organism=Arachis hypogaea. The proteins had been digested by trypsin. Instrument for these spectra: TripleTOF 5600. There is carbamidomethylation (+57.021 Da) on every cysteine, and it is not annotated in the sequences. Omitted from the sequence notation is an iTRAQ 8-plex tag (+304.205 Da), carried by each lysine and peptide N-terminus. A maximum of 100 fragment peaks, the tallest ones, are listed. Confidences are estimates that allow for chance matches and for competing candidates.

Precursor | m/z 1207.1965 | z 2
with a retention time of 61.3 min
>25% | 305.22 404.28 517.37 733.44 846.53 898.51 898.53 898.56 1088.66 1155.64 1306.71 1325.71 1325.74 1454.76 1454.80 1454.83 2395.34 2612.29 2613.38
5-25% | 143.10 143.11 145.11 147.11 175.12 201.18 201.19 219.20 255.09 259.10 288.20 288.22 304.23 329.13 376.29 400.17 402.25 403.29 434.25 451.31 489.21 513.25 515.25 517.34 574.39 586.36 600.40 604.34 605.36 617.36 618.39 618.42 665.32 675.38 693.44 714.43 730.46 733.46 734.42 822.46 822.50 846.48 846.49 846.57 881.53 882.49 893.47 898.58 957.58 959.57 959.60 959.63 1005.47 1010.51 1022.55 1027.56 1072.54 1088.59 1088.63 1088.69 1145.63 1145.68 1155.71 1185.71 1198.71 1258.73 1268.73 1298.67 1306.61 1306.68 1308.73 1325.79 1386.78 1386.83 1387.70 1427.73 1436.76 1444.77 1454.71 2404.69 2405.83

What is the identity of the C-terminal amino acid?
Arginine [R].

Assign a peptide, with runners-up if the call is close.
VLTDLIEGLQEPALSLELR
Chance of being right: 0.99

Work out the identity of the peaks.
- 175.12: y1
- 288.20: y2
- 305.22: intact tag
- 376.29: a1
- 404.28: b1
- 517.37: b2
- 600.40: b3-18
- 617.36: y5
- 618.42: b3
- 730.46: y6
- 733.44: b4
- 846.53: b5
- 881.53: y8-17
- 898.51: y16^2+
- 898.53: y8
- 959.60: b6
- 1010.51: y9-17
- 1027.56: y9
- 1088.66: b7
- 1145.68: b8
- 1155.64: y10
- 1198.71: precursor-17^2+
- 1258.73: b9
- 1268.73: y11
- 1308.73: y12-17
- 1325.74: y12
- 1386.83: b10
- 1436.76: y13-18
- 1454.80: y13

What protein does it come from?
phosphoglucomutase (alpha-D-glucose-1,6-bisphosphate-dependent) (Ahy_A09g041484, A0A445BCX8), residues 502 to 520.

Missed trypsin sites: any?
No site was missed.